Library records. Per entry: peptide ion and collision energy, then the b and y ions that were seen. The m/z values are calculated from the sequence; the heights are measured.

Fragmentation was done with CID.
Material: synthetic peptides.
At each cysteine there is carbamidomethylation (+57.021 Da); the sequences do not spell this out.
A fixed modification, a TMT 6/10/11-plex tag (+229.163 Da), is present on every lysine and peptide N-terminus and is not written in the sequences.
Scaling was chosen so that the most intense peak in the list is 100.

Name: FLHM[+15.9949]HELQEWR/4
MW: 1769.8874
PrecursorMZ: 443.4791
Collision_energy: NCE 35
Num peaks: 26
175.119 4 y1
304.497 2 b5^3+
309.653 4 y4^2+
314.194 6 b3^2+
347.511 21 b6^3+
361.198 23 y2
366.195 1 y5^2+
377.239 3 b1
385.206 33 b7^3+
387.712 2 b4^2+
427.865 100 y9^3+
456.242 18 b5^2+
465.559 5 y10^3+
470.906 8 b9^3+
490.241 42 y3
499.246 1 y7^2+
520.763 32 b6^2+
532.933 2 b10^3+
572.764 6 y8^2+
577.305 39 b7^2+
618.299 27 y4
627.382 3 b3
641.293 6 y9^2+
705.856 3 b9^2+
731.383 2 y5
774.417 2 b4

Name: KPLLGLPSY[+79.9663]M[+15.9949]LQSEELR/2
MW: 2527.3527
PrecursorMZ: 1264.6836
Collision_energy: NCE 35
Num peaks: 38
417.246 4 y3
511.253 1 y8^2+
546.288 4 y4
587.428 100 b1
632.768 2 y9^2+
633.320 8 y5
676.284 3 y10^2+
684.481 2 b2
754.438 2 b9^2+
761.379 3 y6
781.352 1 y12^2+
797.565 18 b3
809.863 2 y13^2+
827.956 1 b10^2+
866.405 4 y14^2+
874.463 5 y7
884.498 2 b11^2+
910.649 34 b4
922.947 4 y15^2+
948.527 7 b12^2+
967.670 25 b5
971.473 9 y16^2+
1021.498 5 y8
1056.564 7 b14^2+
1080.755 63 b6
1121.086 7 b15^2+
1177.807 14 b7
1351.560 6 y10
1448.613 40 y11
1507.869 3 b9
1561.697 4 y12
1618.718 21 y13
1654.904 2 b10
1731.802 4 y14
1767.988 1 b11
1844.886 11 y15
1896.047 4 b12
1941.939 50 y16

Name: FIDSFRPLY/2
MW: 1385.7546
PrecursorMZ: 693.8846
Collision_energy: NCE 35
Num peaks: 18
295.165 3 y2
377.239 11 b1
391.713 6 y6^2+
392.218 7 y3
449.227 2 y7^2+
490.323 12 b2
498.279 46 b6^2+
505.769 2 y8^2+
546.806 15 b7^2+
548.319 5 y4
603.348 64 b8^2+
605.350 100 b3
782.420 93 y6
839.450 6 b5
897.446 16 y7
995.551 6 b6
1010.531 10 y8
1092.604 1 b7

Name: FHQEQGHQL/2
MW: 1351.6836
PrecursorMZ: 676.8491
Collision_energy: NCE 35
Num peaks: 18
260.160 1 y2
377.239 1 b1
397.219 3 y3
450.232 2 b5^2+
454.241 3 y4
478.743 3 b6^2+
514.298 4 b2
547.272 39 b7^2+
582.299 5 y5
611.302 100 b8^2+
642.356 7 b3
711.342 2 y6
771.399 10 b4
839.401 2 y7
899.457 9 b5
956.479 5 b6
976.460 3 y8
1093.538 10 b7

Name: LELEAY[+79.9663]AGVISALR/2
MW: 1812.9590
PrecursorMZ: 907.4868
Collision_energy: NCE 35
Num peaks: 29
288.203 8 y2
343.254 54 b1
359.240 14 y3
446.272 34 y4
472.297 75 b2
550.779 3 y10^2+
559.356 27 y5
585.381 71 b3
615.300 11 y11^2+
658.425 26 y6
671.842 21 y12^2+
714.424 100 b4
715.446 51 y7
736.363 14 y13^2+
785.461 50 b5
786.483 58 y8
1028.490 27 b6
1029.513 37 y9
1099.527 29 b7
1100.550 89 y10
1156.549 39 b8
1229.593 22 y11
1255.617 60 b9
1342.677 52 y12
1368.701 41 b10
1455.733 14 b11
1471.719 30 y13
1526.771 3 b12
1639.855 20 b13

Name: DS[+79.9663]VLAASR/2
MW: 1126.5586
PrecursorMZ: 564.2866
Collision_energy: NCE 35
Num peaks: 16
175.119 18 y1
262.151 11 y2
308.692 1 y6^2+
333.188 23 y3
345.197 71 b1
392.192 3 y7^2+
404.225 48 y4
512.195 38 b2
517.309 68 y5
611.264 8 b3
616.378 100 y6
724.348 33 b4
783.376 38 y7
795.385 29 b5
866.422 21 b6
953.454 9 b7

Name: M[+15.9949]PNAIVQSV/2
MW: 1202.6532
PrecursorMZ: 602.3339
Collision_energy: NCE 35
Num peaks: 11
205.118 9 y2
333.177 37 y3
377.206 9 b1
432.245 37 y4
545.329 50 y5
588.301 3 b3
659.338 12 b4
772.422 100 b5
827.462 6 y8
871.491 97 b6
999.549 31 b7

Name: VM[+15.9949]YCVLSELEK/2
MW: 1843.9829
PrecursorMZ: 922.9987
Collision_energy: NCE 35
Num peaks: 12
329.239 33 b1
376.276 67 y1
505.318 33 y2
618.402 67 y3
834.477 100 y5
898.436 33 b5
947.561 100 y6
1011.521 33 b6
1206.660 33 y8
1227.595 33 b8
1369.724 33 y9
1469.722 33 b10

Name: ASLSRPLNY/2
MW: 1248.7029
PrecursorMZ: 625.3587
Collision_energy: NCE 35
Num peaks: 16
296.124 9 y2
301.207 13 b1
372.732 34 b5^2+
388.239 10 b2
477.800 11 b7^2+
501.323 18 b3
506.261 20 y4
534.822 100 b8^2+
588.355 11 b4
662.362 3 y5
744.457 18 b5
749.394 12 y6
841.509 2 b6
862.478 9 y7
949.510 30 y8
954.593 2 b7